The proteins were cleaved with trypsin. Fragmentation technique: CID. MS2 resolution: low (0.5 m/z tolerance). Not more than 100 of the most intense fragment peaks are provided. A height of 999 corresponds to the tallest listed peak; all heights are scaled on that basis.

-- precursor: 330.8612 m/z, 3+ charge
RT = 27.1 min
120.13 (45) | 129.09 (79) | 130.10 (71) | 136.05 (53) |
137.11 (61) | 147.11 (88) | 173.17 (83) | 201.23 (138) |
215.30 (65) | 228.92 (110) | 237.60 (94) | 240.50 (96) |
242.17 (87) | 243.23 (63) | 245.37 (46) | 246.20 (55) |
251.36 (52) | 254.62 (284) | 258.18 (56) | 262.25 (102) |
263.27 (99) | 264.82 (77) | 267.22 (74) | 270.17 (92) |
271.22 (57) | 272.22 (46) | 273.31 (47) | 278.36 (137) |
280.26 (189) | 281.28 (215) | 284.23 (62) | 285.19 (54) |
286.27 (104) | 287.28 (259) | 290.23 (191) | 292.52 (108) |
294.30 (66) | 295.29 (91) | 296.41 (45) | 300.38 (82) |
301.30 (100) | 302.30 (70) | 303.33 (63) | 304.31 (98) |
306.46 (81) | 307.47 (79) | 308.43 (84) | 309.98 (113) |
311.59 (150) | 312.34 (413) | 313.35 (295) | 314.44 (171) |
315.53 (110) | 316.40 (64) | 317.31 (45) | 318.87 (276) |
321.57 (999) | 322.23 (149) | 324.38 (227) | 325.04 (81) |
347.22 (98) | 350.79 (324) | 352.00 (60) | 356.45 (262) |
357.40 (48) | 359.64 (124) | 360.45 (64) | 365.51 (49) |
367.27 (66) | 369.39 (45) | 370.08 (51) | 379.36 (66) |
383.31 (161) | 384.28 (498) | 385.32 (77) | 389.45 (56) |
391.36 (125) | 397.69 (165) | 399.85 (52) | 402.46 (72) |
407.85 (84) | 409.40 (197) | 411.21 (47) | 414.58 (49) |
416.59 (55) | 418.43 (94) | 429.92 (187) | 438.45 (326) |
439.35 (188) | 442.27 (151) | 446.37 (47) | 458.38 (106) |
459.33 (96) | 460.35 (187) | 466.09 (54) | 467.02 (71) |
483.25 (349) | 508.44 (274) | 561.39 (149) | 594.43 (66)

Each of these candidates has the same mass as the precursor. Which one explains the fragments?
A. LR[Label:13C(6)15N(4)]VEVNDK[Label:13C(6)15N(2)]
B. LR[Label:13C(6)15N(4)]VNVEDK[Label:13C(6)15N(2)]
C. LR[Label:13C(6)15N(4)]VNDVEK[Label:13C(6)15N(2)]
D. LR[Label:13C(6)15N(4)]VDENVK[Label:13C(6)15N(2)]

A: LR[Label:13C(6)15N(4)]VEVNDK[Label:13C(6)15N(2)].

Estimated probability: 0.99
Matched peaks: y3 at 384.28, y4 at 483.25, b4 at 508.44, y6(2+) at 356.45, b2 at 280.26, b2-H2O at 262.25, b5(2+) at 304.31, y2 at 270.17, y4(2+) at 242.17, y3 iso1 at 385.32, b3 at 379.36